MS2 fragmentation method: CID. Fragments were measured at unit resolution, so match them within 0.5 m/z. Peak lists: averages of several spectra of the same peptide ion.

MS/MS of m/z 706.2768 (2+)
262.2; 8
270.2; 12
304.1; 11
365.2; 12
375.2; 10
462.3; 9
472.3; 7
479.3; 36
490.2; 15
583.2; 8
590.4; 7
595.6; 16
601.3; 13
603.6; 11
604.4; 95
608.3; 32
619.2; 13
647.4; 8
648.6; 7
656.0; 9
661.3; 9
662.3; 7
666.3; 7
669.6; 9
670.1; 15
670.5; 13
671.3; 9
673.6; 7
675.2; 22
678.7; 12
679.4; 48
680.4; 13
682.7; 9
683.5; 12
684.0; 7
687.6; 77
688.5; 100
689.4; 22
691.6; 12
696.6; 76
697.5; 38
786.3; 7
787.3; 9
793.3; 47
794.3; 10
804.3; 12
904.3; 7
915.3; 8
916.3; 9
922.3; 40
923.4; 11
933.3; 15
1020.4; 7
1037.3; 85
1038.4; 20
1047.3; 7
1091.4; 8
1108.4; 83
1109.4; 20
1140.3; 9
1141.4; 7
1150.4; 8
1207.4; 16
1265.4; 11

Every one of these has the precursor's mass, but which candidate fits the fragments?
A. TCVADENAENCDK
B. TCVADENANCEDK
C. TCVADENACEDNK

Pick A, TCVADENAENCDK. b and y ions matched in the spectrum: 21 for A, 17 for B and 15 for C.

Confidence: secure, 99%
Fragment assignments: 262.2 y2, 365.2 y3, 479.3 y4, 608.3 y5, 679.4 y6, 793.3 y7, 922.3 y8, 1037.3 y9, 1108.4 y10, 1207.4 y11, 604.4 y11^2+, 656.0 y12^2+, 304.1 b3, 375.2 b4, 490.2 b5, 619.2 b6, 804.3 b8, 933.3 b9, 1047.3 b10, 1150.4 b11, 1265.4 b12, 904.3 y8-H2O, 1020.4 y9-NH3, 1091.4 y10-NH3, 472.3 b5-H2O, 601.3 b6-H2O, 786.3 b8-H2O, 787.3 b8-NH3, 915.3 b9-H2O, 916.3 b9-NH3, 680.4 y6 13C, 794.3 y7 13C, 923.4 y8 13C, 1038.4 y9 13C, 1109.4 y10 13C